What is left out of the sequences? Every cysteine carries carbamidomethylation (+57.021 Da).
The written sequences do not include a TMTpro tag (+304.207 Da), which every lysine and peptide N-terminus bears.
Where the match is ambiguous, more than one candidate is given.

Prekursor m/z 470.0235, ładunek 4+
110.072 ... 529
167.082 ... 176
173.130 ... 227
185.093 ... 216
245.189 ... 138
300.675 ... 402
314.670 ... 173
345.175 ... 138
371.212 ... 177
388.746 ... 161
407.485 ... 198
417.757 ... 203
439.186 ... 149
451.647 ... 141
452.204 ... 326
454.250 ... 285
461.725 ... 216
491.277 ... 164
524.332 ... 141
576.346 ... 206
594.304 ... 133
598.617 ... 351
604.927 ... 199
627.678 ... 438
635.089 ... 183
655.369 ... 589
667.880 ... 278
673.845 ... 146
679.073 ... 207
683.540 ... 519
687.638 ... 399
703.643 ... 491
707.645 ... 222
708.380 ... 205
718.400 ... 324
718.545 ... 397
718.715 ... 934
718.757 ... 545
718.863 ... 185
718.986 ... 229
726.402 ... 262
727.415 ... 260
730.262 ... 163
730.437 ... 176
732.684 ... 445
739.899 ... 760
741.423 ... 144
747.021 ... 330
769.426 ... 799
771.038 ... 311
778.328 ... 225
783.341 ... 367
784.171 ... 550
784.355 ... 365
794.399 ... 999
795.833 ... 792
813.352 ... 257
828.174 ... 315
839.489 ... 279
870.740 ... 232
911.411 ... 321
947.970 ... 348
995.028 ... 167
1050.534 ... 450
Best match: EGHLPSLLAMIHVR
Match confidence: high, 90%
PTMs: only the fixed ones
Chemical formula: C78[13C]7H142N22[15N]2O21S
Explained intensity: 14%
Organism: Homo sapiens
Residues whose order the peaks leave open: E1-G2, P5-L7, I11-R14
Peaks accounted for:
imm(H): 110.07
b3^2: 314.67
b4^2: 371.21
b6-H2O^2: 454.25
b2: 491.28
y4: 524.33
b8^2: 576.35
y5: 655.37
y6: 726.40
b4: 741.42
y7: 839.49

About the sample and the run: Derived from Homo sapiens. The sample: run type: fraction series; material: spinal cord tissue; extract: high-pH reversed-phase peptide fraction; fraction: 28. Digested with trypsin. Instrument = Orbitrap Astral; fragmentation = HCD.